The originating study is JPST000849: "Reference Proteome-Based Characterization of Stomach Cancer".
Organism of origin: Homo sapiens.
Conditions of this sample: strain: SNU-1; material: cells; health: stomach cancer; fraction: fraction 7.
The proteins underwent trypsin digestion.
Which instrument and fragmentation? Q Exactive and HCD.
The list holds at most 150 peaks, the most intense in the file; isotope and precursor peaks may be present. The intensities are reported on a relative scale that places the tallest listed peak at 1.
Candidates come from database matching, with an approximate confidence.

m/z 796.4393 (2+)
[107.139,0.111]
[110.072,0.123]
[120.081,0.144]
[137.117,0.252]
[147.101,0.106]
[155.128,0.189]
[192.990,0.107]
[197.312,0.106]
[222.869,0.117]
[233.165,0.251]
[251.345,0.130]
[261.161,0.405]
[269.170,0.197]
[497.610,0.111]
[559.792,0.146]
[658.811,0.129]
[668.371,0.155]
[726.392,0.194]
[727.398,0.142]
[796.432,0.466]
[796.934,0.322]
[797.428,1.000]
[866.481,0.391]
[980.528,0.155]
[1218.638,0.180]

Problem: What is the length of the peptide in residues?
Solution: Number of residues: 14.

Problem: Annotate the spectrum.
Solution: 261.16 [b(2)], 866.48 [y(8)], 137.12 [y(1)-H2O], 233.17 [a(2)], 269.17 [y(2)], 726.39 [b(6)], 155.13 [y(1)], 1218.64 [y(11)], 980.53 [y(9)], 120.08 [immonium F], 727.40 [b(6)+i], 110.07 [immonium H]

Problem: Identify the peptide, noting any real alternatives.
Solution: FLITHNPTNATLNK[Label:13C(6)15N(2)] (confidence 0.99)

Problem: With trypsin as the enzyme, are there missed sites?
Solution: Missed cleavages: none.

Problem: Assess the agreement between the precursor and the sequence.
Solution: Error in ppm: +2.0 (calculated m/z 796.4377).